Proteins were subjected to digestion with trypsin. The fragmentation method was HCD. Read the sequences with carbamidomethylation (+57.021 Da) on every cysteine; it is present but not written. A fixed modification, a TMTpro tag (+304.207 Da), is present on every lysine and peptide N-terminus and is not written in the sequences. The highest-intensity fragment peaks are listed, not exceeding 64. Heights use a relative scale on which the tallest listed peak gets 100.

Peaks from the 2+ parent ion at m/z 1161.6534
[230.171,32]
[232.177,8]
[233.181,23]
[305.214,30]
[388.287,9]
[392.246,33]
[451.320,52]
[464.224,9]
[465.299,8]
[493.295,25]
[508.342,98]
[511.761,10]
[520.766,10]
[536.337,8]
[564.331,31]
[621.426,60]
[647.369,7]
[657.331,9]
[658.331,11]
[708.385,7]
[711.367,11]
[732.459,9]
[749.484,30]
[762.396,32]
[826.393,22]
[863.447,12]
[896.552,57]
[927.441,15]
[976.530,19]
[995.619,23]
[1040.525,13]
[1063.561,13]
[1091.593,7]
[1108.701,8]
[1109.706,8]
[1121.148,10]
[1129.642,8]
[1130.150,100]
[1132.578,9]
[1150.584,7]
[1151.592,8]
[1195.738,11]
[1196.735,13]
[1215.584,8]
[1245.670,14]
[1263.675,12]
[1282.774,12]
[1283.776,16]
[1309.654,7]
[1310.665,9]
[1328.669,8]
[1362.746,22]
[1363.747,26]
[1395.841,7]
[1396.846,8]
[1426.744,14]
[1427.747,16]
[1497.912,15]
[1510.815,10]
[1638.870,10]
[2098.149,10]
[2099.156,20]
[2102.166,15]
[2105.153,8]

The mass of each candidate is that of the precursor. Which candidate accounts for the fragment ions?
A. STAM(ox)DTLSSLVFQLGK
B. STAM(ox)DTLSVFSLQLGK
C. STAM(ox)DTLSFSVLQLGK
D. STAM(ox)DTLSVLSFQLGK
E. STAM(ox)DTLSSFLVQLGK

Result: A, STAM(ox)DTLSSLVFQLGK. Looking at matched b and y ions, we get 18 for A, 14 for B, 14 for C, 16 for D and 15 for E.

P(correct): 0.99
Fragment matches: 305.214 tag ion, 392.246 b1+, 451.320 y1+, 465.299 a2+, 493.295 b2+, 508.342 y2+, 536.337 a3+, 564.331 b3+, 621.426 y3+, 647.369 b4-CH4SO+, 711.367 b4+, 732.459 y4-NH3+, 749.484 y4+, 762.396 b5-CH4SO+, 826.393 b5+, 863.447 b6-CH4SO+, 896.552 y5+, 927.441 b6+, 976.530 b7-CH4SO+, 995.619 y6+, 1040.525 b7+, 1063.561 b8-CH4SO+, 1108.701 y7+, 1109.706 y7+ 13C, 1129.642 precursor-CH4SO++, 1150.584 b9-CH4SO+, 1151.592 b9-CH4SO+ 13C, 1195.738 y8+, 1196.735 y8+ 13C, 1263.675 b10-CH4SO+, 1282.774 y9+, 1283.776 y9+ 13C, 1309.654 b10-H2O+, 1310.665 b10-H2O+ 13C, 1362.746 b11-CH4SO+, 1363.747 b11-CH4SO+ 13C, 1395.841 y10+, 1396.846 y10+ 13C, 1426.744 b11+, 1427.747 b11+ 13C